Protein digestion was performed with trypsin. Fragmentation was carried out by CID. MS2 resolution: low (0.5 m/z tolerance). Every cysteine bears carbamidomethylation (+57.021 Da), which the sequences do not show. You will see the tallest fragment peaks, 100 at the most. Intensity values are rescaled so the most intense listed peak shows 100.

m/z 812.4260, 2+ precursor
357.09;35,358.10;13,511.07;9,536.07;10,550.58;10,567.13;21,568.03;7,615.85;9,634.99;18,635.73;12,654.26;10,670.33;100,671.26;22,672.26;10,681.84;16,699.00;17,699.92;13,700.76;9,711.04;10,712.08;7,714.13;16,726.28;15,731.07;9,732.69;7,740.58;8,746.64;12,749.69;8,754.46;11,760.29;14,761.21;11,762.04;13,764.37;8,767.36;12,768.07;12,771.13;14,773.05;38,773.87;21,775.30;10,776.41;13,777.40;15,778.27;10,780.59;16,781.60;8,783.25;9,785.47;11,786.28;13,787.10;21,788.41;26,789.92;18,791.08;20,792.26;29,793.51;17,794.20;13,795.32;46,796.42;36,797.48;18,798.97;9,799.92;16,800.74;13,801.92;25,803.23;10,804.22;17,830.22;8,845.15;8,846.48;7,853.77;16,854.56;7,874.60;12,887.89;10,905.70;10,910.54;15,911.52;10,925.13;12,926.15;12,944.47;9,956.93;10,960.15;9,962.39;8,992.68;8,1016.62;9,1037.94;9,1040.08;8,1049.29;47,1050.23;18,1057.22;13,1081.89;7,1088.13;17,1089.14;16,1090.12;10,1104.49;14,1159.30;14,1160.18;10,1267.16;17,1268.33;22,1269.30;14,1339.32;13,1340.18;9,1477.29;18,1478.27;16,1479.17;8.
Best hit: GFLFAYENDPLPLK
Match confidence: 90%
Formula: C79H114N16O21 | Theoretical neutral mass: 1622.8344 Da | Precursor mass error: +1.8 ppm | Explained intensity: 15% | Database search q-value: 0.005 | Precursor neutral mass: 1622.837 Da | Order taken from the database: G1-F4, E7-D9, P10-L11, P12-L13
Marked peaks:
357.09	y3
567.13	y5
1477.29	b13
1088.13	y9
699.00	b6
1267.16	b11
1478.27	b13 13C
1159.30	y10
1057.22	b9
925.13	y8 or b8-NH3
803.23	precursor-H2O 2+
1160.18	y10 13C
536.07	b5
1040.08	b9-NH3
568.03	y5 13C